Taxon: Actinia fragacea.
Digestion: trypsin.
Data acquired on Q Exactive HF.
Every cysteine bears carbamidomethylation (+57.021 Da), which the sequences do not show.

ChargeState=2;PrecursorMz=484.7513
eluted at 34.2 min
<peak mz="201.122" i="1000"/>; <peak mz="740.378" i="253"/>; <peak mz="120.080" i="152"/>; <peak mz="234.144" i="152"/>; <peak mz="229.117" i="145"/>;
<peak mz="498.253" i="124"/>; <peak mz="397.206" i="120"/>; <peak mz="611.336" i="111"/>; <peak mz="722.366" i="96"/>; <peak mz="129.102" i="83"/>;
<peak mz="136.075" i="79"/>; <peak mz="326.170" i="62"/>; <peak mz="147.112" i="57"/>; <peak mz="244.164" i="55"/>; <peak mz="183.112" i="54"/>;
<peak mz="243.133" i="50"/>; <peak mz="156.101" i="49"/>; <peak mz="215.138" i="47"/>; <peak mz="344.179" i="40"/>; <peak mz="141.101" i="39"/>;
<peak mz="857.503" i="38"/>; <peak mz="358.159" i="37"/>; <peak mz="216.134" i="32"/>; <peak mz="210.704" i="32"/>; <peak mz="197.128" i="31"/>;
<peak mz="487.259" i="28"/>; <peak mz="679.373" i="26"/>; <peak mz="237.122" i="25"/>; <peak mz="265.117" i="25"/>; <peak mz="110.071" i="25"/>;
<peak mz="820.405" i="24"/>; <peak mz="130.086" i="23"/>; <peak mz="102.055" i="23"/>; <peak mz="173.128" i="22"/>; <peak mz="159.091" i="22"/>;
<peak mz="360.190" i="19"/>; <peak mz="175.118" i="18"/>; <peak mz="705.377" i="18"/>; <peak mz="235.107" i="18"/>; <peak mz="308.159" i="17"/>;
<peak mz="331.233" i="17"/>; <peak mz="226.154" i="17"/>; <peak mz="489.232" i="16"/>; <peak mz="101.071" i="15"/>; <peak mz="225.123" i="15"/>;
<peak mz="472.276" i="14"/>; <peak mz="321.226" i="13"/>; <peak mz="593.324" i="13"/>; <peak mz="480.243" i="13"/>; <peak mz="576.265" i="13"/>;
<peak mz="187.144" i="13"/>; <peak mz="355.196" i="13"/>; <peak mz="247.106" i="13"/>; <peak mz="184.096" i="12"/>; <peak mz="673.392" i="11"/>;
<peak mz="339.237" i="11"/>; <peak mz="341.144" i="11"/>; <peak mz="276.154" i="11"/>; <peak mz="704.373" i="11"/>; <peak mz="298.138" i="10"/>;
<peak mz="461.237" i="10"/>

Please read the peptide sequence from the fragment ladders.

Precursor record: m/z 484.7513 | charge 2+ | neutral mass 967.488 Da.

Beginning at water plus a proton (19.018), read the y ions from the C-terminus:
y1 147.112: +128.094 = K
y2 234.144: +87.032 = S
y3 397.206: +163.062 = Y
y4 498.253: +101.047 = T
y5 611.336: +113.083 = L/I
y6 740.378: +129.042 = E
Gap between the last y ion and the whole peptide (MH+): 228.12 = possibly D + L/I, or E + V (order not shown)

b series (read from the N-terminus; start 1.007, a proton):
b2 229.117: +228.110 = possibly D + L/I, or E + V, or M + P (order not shown)
b3 358.159: +129.042 = E

Combined: [gap 228.110]ELTYSK. These steps give only the mass of each gap. Read L as L or I.

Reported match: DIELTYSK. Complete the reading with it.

- DI: calculated 228.111, observed 228.110
Total: 967.486 Da calculated, 967.488 Da from the precursor.

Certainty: 99%
Labelled peaks:
102.055,imm E
129.102,y1-H2O
130.086,y1-NH3
136.075,imm Y
147.112,y1
187.144,internal-LT-CO
197.128,internal-LT-H2O
201.122,a2
215.138,internal-LT
216.134,y2-H2O
225.123,internal-IE-H2O
229.117,b2
234.144,y2
237.122,internal-TY-CO
243.133,internal-IE
247.106,internal-TY-H2O
265.117,internal-TY
326.170,internal-ELT-H2O
344.179,internal-ELT
358.159,b3
397.206,y3
480.243,y4-H2O
498.253,y4
593.324,y5-H2O
611.336,y5
722.366,y6-H2O
740.378,y6